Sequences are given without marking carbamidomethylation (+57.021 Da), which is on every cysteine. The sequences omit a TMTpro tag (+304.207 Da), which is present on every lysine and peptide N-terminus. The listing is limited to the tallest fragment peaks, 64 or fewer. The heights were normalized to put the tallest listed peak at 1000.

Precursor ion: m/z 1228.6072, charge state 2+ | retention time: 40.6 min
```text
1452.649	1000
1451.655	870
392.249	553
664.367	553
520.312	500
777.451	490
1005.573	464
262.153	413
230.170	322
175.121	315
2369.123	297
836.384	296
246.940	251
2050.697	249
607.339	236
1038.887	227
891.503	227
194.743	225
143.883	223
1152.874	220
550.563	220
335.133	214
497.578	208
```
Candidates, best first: {"SQSGILDGEAATWSATGEESR": "90%"}
Modifications: only the fixed ones
Molecular formula: C96[13C]7H163N27[15N]2O40
Monoisotopic mass: 2455.1788 Da
Backbone bonds with an ion: 9 of 20
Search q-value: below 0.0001
Protein's organism: Mus musculus
Interpreted peaks:
* 175.121 = y1
* 262.153 = y2
* 392.249 = b1
* 520.312 = b2
* 607.339 = b3
* 664.367 = b4
* 777.451 = b5
* 836.384 = y8
* 1005.573 = b7
* 1451.655 = y14
* 1452.649 = y14 M+1

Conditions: Derived from Mus musculus. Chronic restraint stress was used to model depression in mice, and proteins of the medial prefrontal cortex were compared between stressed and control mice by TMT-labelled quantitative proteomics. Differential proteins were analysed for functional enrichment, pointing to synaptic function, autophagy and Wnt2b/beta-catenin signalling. Experimental condition: material: medial prefrontal cortex. Digestion of the proteins employed trypsin. Spectra were acquired on Orbitrap Fusion Lumos.